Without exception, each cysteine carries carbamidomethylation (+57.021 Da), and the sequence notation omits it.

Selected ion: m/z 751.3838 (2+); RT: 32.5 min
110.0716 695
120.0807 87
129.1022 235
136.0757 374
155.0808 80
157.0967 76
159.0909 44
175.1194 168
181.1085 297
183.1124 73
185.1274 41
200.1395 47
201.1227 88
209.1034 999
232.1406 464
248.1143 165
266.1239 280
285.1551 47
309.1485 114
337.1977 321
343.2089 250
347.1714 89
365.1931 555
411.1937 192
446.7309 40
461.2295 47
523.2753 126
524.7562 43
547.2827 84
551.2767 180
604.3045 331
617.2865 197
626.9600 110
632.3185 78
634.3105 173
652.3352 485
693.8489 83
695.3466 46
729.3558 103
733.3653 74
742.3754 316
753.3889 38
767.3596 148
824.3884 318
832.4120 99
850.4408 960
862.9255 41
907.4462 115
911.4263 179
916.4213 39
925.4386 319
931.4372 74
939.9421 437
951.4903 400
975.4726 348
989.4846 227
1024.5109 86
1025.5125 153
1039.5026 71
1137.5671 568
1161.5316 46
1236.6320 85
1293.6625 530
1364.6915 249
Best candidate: HAGVWTPTPPDRAP
Probability: 99%
Molecular formula: C68H100N20O19
Share of listed intensity explained: 59%
Bonds covered: 10 of 13
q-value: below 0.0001
Organism: Frankia alni
Measured neutral mass: 1500.753 Da
Residues whose order the peaks leave open: P9-D11, R12-A13
Peaks accounted for:
- imm H, 110.0716
- internal GV-CO, 129.1022
- internal GV, 157.0967
- imm W, 159.0909
- a2+, 181.1085
- b2+, 209.1034
- b3-H2O+, 248.1143
- b3+, 266.1239
- a4+, 337.1977
- y3+, 343.2089
- b4+, 365.1931
- a5+, 523.2753
- b5+, 551.2767
- b6-H2O+, 634.3105
- y6+, 652.3352
- b13++, 693.8489
- precursor-H2O++, 742.3754
- y7+, 753.3889
- b8-H2O+, 832.4120
- y8+, 850.4408
- y9+, 951.4903
- y10+, 1137.5671
- y11+, 1236.6320
- y12+, 1293.6625
- y13+, 1364.6915

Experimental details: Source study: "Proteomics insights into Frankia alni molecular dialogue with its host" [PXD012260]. This one is from Frankia alni ACN14a. Recorded for this sample: strain: ACN14a. Proteins were proteolysed with trypsin. The mass spectrometer was Q Exactive.